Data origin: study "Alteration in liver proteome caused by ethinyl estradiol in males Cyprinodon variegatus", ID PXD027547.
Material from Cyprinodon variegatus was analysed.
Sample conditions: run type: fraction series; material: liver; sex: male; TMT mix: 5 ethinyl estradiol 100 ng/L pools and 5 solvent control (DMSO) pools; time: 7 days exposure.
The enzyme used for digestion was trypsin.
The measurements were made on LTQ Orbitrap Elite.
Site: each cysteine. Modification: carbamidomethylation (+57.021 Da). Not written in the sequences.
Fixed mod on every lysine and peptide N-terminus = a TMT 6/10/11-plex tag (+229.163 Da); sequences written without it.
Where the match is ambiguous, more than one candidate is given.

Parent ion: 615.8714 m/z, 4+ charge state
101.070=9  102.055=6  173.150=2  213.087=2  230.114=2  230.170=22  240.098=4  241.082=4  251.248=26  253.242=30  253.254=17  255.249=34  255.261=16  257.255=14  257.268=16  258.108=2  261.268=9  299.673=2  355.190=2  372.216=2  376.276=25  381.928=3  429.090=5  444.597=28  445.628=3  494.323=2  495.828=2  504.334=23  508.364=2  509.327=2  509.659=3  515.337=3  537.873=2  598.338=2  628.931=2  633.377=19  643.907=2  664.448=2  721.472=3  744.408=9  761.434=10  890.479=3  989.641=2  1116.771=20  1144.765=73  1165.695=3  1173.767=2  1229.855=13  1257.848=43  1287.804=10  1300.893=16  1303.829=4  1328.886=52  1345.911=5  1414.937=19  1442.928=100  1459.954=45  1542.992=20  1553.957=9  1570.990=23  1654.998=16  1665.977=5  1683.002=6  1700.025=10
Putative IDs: {"KKAELANQEQEQK": "99%"}
Molecular formula: C96[13C]16H190N24[15N]4O32 | Precursor error: +1.9 ppm | Observed mass: 2459.456 Da | Stretches of unproven order: K1-A3
Peak annotations: 101.070 [immonium Q] | 102.055 [immonium E] | 230.114 [int. QE-CO] | 230.170 [intact tag] | 240.098 [int. QE-H2O] | 258.108 [int. QE] | 372.216 [y4-H2O++] | 376.276 [y1+] | 504.334 [y2+] | 508.364 [b3++] | 633.377 [y3+] | 744.408 [y4-NH3+] | 761.434 [y4+] | 890.479 [y5+] | 1116.771 [a4+] | 1144.765 [b4+] | 1229.855 [a5+] | 1257.848 [b5+] | 1300.893 [a6+] | 1328.886 [b6+] | 1414.937 [a7+] | 1442.928 [b7+] | 1542.992 [a8+] | 1553.957 [b8-NH3+] | 1570.990 [b8+] | 1683.002 [b9-NH3+] | 1700.025 [b9+]